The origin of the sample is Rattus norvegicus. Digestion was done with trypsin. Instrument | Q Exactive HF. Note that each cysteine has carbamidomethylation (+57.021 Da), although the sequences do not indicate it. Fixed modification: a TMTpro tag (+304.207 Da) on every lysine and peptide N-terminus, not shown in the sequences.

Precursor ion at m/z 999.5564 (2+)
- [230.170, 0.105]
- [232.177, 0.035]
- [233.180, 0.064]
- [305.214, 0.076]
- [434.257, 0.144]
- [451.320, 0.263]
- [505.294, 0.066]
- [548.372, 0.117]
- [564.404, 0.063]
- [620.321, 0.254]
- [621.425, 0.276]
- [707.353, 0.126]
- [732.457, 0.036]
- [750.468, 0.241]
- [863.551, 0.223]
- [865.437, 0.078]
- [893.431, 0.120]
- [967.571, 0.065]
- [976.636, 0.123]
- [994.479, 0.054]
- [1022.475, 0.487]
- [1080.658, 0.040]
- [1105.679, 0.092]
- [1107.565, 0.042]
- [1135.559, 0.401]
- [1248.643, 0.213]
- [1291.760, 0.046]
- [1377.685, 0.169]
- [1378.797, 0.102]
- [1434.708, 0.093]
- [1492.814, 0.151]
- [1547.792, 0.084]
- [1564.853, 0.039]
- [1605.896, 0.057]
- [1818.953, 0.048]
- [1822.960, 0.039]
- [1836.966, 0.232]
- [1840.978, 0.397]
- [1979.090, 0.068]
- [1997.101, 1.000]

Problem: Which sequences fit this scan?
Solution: EADSWEIIEGLK (0.99)

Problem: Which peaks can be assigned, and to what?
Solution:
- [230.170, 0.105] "?"
- [232.177, 0.035] "?"
- [233.180, 0.064] "?"
- [305.214, 0.076] "whole tag"
- [434.257, 0.144] "b1"
- [451.320, 0.263] "y1"
- [505.294, 0.066] "b2"
- [548.372, 0.117] "?"
- [564.404, 0.063] "y2"
- [620.321, 0.254] "b3"
- [621.425, 0.276] "y3"
- [707.353, 0.126] "b4"
- [732.457, 0.036] "y4-H2O"
- [750.468, 0.241] "y4"
- [863.551, 0.223] "y5"
- [865.437, 0.078] "a5"
- [893.431, 0.120] "b5"
- [967.571, 0.065] "?"
- [976.636, 0.123] "y6"
- [994.479, 0.054] "a6"
- [1022.475, 0.487] "b6"
- [1080.658, 0.040] "?"
- [1105.679, 0.092] "y7"
- [1107.565, 0.042] "a7"
- [1135.559, 0.401] "b7"
- [1248.643, 0.213] "b8"
- [1291.760, 0.046] "y8"
- [1377.685, 0.169] "b9"
- [1378.797, 0.102] "y9"
- [1434.708, 0.093] "b10"
- [1492.814, 0.151] "?"
- [1547.792, 0.084] "b11"
- [1564.853, 0.039] "y11"
- [1605.896, 0.057] "?"
- [1818.953, 0.048] "?"
- [1822.960, 0.039] "?"
- [1836.966, 0.232] "?"
- [1840.978, 0.397] "?"
- [1979.090, 0.068] "?"
- [1997.101, 1.000] "?"

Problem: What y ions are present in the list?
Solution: y1, y2, y3, y4, y5, y6, y7, y8, y9 and y11.

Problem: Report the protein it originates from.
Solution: Oxysterol-binding protein (Osbpl6, A6HMH4), residues 66 to 77.